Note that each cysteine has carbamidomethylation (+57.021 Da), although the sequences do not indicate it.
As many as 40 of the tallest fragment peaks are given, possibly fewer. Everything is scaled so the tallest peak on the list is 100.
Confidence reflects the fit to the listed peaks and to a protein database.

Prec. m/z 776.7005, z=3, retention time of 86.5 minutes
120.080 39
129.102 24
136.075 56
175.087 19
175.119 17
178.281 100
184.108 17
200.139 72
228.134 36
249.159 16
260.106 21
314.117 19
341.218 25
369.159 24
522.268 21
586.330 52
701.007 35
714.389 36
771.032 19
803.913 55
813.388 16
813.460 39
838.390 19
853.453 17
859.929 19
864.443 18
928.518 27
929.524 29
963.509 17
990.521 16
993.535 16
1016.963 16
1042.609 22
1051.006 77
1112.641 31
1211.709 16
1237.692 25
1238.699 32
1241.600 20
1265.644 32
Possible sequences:
1. QMAMMEPMIGFAHGQINFFK [strong]
Modifications: none; Formula: C105H158N26O26S4; Monoisotopic mass: 2327.0723 Da; Mass error: +3.1 ppm; Intensity explained: 22%; Bond coverage: 5 of 19; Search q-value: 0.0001; Species: Homo sapiens; Order not shown by the fragments: Q1-M2, A3-E6, P7-I9, G10-A12, G14-K20
Interpreted peaks: 853.453 is y7 | 990.521 is y8 | 1265.644 is y11 | 803.913 is y14^2+ | 260.106 is b2 | 129.102 is y1-H2O | 859.929 is y15-NH3^2+ | 314.117 is b3-NH3 | 771.032 is parent-NH3^3+ | 120.080 is F immonium

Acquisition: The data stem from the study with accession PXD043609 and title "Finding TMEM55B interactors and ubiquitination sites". Species sampled: Homo sapiens. The study asks how the lysosomal protein TMEM55B coordinates cellular responses to oxidative stress. GFP-tagged TMEM55B (wild type or the PPXY-motif mutant P66A) was immunoprecipitated from U2OS cells treated with or without sodium arsenite, and the interactors and ubiquitination sites of TMEM55B were identified by mass spectrometry. Recorded for this sample: strain: U2OS; material: cells; genotype: overexpression of TMEM55B-GFP; extract: GFP immunoprecipitation, gel bands. Protein digestion was performed with trypsin. Recorded with HCD fragmentation (instrument: Orbitrap Fusion Lumos).